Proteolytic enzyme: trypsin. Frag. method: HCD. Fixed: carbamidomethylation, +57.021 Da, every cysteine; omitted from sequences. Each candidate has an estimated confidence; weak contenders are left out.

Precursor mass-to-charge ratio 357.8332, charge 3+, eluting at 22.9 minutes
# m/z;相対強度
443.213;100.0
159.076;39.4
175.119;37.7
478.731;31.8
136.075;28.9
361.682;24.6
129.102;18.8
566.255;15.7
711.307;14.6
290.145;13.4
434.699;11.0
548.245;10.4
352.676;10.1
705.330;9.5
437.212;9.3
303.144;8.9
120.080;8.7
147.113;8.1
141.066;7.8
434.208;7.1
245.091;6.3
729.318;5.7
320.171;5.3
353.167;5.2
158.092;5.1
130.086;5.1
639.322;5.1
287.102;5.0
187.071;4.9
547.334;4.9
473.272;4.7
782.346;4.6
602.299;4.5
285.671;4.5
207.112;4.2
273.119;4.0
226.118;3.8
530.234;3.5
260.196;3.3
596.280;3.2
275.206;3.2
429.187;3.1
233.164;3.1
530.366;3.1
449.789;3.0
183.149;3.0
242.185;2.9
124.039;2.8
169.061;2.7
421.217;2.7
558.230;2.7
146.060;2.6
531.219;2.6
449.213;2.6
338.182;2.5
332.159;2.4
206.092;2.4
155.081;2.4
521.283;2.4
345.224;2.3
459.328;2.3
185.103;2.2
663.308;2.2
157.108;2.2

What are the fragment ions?
* 175.119 = y1
* 290.145 = y2
* 437.212 = y3
* 566.255 = y4
* 361.682 = y5²⁺
* 443.213 = y6²⁺
* 478.731 = y7²⁺
* 187.071 = b2
* 782.346 = b6
* 157.108 = y1-H2O
* 158.092 = y1-NH3
* 273.119 = y2-NH3
* 548.245 = y4-H2O
* 705.330 = y5-NH3
* 352.676 = y5-H2O²⁺
* 353.167 = y5-NH3²⁺
* 434.208 = y6-H2O²⁺
* 434.699 = y6-NH3²⁺
* 169.061 = b2-H2O
* 159.076 = a2
* 320.171 = internal YR
* 449.213 = internal YRE
* 596.280 = internal YREF
* 120.080 = imm. F
* 136.075 = imm. Y

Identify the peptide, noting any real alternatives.
DAYREFDR (99%)